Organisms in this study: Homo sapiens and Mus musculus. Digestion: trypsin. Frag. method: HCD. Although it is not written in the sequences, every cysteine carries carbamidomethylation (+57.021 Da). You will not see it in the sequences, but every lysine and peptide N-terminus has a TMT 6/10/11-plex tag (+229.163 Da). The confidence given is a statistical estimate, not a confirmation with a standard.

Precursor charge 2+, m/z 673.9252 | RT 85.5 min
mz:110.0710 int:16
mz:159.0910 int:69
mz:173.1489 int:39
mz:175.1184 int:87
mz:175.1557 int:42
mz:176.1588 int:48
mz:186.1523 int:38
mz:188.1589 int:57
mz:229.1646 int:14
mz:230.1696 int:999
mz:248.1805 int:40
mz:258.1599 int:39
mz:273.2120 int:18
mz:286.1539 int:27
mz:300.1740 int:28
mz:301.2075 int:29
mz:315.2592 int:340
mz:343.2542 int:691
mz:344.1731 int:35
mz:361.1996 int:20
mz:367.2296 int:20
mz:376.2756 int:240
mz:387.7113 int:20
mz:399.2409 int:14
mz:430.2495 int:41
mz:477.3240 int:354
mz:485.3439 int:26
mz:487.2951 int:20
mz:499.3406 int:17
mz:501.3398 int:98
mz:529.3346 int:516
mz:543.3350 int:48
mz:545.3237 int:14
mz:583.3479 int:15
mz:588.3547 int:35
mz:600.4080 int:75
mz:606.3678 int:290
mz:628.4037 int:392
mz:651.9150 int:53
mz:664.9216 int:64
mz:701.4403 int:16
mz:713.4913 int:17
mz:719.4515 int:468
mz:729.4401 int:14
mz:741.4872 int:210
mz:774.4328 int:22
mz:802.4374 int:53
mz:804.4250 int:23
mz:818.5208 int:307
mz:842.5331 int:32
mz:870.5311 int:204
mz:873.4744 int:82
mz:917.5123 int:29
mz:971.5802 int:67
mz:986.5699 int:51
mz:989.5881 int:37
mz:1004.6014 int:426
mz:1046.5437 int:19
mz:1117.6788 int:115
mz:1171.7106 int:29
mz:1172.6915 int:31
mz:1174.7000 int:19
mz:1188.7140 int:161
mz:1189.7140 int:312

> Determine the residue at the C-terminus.
K (lysine).

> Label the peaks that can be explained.
376.2756 = y1 +K; 477.3240 = y2 +T; 606.3678 = y3 +E; 719.4515 = y4 +L; 818.5208 = y5 +V; 1004.6014 = y6 +W; 343.2542 = b1 +L; 529.3346 = b2 +W; 628.4037 = b3 +V; 741.4872 = b4 +L; 870.5311 = b5 +E; 971.5802 = b6 +T; 588.3547 = y3-H2O; 701.4403 = y4-H2O; 315.2592 = a1; 501.3398 = a2; 600.4080 = a3; 713.4913 = a4; 842.5331 = a5; 664.9216 = precursor-H2O^2+; 258.1599 = int WV-CO; 286.1539 = int WV; 399.2409 = int WVL; 159.0910 = immonium W; 230.1696 = tag ion

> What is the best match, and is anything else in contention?
LWVLETK
Confidence in the match: confident, 99%
Not ruled out: nothing close

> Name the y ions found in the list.
y1, y2, y3, y4, y5 and y6.

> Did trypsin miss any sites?
None.

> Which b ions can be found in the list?
b1, b2, b3, b4, b5 and b6.

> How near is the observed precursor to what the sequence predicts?
Against the calculated m/z of 673.9260, the error is -1.2 ppm.